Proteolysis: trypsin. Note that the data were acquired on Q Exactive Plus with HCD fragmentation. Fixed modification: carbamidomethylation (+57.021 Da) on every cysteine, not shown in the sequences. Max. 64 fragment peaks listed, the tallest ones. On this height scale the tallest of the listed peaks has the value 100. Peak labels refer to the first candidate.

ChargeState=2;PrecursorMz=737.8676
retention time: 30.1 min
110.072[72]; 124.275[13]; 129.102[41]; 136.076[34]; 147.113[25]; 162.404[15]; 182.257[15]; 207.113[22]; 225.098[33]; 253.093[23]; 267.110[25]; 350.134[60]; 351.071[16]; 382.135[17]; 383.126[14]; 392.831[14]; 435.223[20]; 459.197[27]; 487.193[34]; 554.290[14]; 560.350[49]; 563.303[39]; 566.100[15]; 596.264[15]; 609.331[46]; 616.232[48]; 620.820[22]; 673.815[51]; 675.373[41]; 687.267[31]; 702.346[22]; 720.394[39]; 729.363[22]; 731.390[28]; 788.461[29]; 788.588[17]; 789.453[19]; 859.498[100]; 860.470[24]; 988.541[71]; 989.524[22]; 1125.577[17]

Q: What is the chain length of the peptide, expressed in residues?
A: 13 residues.

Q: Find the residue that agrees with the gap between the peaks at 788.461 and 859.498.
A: The observed gap, 71.037, agrees with the residue mass of alanine (A), 71.037.

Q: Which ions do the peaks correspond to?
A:
147.11,y1 +K
560.35,y5
675.37,y6 +D
788.46,y7 +I
859.50,y8 +A
988.54,y9 +E
563.30,y10²⁺ +H
620.82,y11²⁺ +D
702.35,y12²⁺ +Y
350.13,b3 +AYD
487.19,b4 +H
616.23,b5 +E
687.27,b6 +A
129.10,y1-H2O
554.29,y10-H2O²⁺
207.11,a2
459.20,a4
225.10,internal DH-CO
253.09,internal DH
267.11,internal HE
382.14,internal DHE
110.07,imm. H
136.08,imm. Y

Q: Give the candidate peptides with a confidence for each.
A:
- AYDHEAIDVSARK, confident, 99%

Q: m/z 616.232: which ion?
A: Identity of m/z 616.232: b5 - the first 5 residues (AYDHE), charge 1+.

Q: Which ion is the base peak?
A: The identity of the m/z 859.498 peak is y8: the last 8 residues (AIDVSARK), charge 1+.

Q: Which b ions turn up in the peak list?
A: b3, b4, b5 and b6.

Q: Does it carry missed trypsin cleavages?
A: 1, C-terminal to R12.